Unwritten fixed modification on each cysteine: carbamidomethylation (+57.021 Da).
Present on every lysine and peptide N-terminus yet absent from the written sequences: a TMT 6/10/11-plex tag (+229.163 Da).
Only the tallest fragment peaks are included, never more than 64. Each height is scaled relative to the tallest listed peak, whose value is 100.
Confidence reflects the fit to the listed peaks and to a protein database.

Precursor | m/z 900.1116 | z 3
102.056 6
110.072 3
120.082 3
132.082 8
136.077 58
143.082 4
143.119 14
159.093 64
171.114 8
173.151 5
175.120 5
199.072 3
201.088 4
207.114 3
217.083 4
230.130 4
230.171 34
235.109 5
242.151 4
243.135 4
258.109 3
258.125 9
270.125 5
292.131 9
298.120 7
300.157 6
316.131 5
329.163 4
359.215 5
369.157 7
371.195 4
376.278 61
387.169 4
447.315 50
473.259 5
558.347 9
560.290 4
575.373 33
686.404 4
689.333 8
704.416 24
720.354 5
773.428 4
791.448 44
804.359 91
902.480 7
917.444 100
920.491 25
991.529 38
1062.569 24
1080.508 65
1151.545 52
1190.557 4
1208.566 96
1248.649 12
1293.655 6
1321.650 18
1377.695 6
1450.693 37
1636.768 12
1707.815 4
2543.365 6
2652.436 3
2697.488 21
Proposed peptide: ENSEDIYAGIEWAAESEQAK
Conf.: 99%
Mods: only the fixed ones
Calculated mass: 2697.3176 Da
Mass error: -1.7 ppm
Explained intensity: 94%
Backbone bonds with an ion: 19 of 19
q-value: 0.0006
Order taken from the database: none
Fragment assignments: immonium E 102.056; immonium Y 136.077; internal-AA 143.082; internal-GI-28 143.119; immonium W 159.093; internal-GI 171.114; internal-SE-18 199.072; internal-AE 201.088; internal-YA-28 207.114; internal-SE 217.083; internal-WA-28 230.130; intact tag 230.171; internal-YA 235.109; internal-AGI 242.151; internal-IE 243.135; internal-EQ 258.109; internal-WA 258.125; internal-YAG 292.131; internal-EW-18 298.120; internal-GIE 300.157; internal-EW 316.131; internal-WAA 329.163; b1 359.215; internal-EWA-18 369.157; internal-AGIE 371.195; y1 376.278; internal-EWA 387.169; y2 447.315; b2 473.259; y3-17 558.347; b3 560.290; y3 575.373; y4-18 686.404; b4 689.333; y4 704.416; y5 791.448; b5 804.359; y6-18 902.480; b6 917.444; y6 920.491; y7 991.529; y8 1062.569; b7 1080.508; b8 1151.545; b9-18 1190.557; b9 1208.566; y9 1248.649; a10 1293.655; b10 1321.650; y10 1377.695; b11 1450.693; b12 1636.768; b13 1707.815

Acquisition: Sample: Cupriavidus necator H16. The study examines how Cupriavidus necator H16 responds to nitrogen limitation, which induces PHA bioplastic production. Cells were grown 48 h in minimal gluconate medium with full or limited ammonium. They were compared by expression proteomics and by TMT-labelled thermal proteome profiling of intact cells across a heat gradient. Recorded for this sample: strain: H16; material: cells. For digestion, trypsin was used. MS instrument: Q Exactive. Charge deconvolution was applied to those fragments whose charge was readable.